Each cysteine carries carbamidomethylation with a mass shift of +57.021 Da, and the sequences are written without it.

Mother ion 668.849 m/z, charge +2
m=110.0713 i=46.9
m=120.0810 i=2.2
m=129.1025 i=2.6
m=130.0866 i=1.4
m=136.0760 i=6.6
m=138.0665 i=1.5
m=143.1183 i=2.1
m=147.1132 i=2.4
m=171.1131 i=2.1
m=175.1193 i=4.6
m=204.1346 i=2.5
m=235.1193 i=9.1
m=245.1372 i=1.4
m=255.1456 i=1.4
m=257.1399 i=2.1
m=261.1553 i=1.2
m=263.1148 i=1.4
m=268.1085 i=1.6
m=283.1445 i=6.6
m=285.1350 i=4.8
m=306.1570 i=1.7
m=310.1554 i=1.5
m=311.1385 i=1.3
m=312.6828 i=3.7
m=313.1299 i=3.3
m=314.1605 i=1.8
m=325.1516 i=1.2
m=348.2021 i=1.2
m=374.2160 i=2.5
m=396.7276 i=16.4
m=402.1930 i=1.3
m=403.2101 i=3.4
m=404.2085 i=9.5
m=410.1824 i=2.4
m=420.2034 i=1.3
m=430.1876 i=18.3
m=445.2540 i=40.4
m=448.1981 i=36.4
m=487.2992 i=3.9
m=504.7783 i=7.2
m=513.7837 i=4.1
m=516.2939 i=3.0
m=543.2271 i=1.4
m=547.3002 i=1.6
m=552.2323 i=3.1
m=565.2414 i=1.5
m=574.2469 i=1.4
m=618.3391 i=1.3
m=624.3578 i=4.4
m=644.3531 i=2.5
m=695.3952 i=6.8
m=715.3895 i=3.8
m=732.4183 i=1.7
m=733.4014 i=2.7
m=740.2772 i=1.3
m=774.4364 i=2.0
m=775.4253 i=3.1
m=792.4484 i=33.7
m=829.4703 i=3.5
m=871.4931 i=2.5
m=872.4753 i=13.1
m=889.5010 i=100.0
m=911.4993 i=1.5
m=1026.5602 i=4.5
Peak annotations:
175.1193	y1 +R
374.2160	y3 +QA
487.2992	y4 +L
624.3578	y5 +H
312.6828	y5²⁺
695.3952	y6 +A
348.2021	y6²⁺
792.4484	y7 +P
396.7276	y7²⁺
889.5010	y8 +P
445.2540	y8²⁺
1026.5602	y9 +H
513.7837	y9²⁺
311.1385	b2 +YF
448.1981	b3 +H
775.4253	y7-NH3
872.4753	y8-NH3
430.1876	b3-H2O
283.1445	a2
420.2034	a3
235.1193	internal HP
257.1399	internal FH-CO
285.1350	internal FH
306.1570	internal PAH
403.2101	internal HPPA
516.2939	internal PPAHL
547.3002	internal PAHLQ
618.3391	internal PAHLQA
644.3531	internal PPAHLQ
110.0713	immonium H
120.0810	immonium F
136.0760	immonium Y
Top candidate: YFHPPAHLQAR [0.99]
Formula: C63H89N19O14
Theoretical neutral mass: 1335.6836 Da
Matched intensity: 84%
Protein: Muscleblind-like protein 3 (MBNL3, Q9NUK0)
Precursor neutral mass: 1335.683 Da
Stretches of unproven order: Y1-F2, Q9-A10

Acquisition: Source species: Homo sapiens. Conditions of this sample: clinical group: histologically normal; time: fetal; material: placenta; extract: basic reversed-phase peptide fractionation; method: basic reversed-phase fractionation, LTQ Orbitrap Elite; fraction: 18. Proteins were subjected to digestion with trypsin. For these spectra the fragmentation method was HCD.